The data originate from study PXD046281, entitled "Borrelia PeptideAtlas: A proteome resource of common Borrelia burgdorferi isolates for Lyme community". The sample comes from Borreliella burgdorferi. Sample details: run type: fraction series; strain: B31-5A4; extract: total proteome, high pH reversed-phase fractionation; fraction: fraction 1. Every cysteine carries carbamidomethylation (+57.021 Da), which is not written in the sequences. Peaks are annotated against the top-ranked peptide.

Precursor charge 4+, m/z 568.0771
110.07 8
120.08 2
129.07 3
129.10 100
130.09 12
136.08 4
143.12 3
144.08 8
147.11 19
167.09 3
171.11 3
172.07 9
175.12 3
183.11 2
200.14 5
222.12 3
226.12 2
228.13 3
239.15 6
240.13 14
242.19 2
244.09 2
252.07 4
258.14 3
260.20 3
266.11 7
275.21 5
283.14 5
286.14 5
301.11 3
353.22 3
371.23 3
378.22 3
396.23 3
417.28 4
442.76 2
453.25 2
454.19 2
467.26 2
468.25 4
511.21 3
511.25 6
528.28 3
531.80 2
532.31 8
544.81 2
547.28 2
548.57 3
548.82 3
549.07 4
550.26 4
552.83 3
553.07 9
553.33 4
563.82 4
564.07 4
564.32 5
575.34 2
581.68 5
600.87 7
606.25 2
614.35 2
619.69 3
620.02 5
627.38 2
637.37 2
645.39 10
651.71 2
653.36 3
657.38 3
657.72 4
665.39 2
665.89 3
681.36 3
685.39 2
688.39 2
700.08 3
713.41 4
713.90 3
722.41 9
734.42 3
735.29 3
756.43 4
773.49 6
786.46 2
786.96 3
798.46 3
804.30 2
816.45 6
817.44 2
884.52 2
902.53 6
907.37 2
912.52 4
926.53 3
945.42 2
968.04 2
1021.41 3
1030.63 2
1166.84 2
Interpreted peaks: no assignments
Putative peptide: no confident match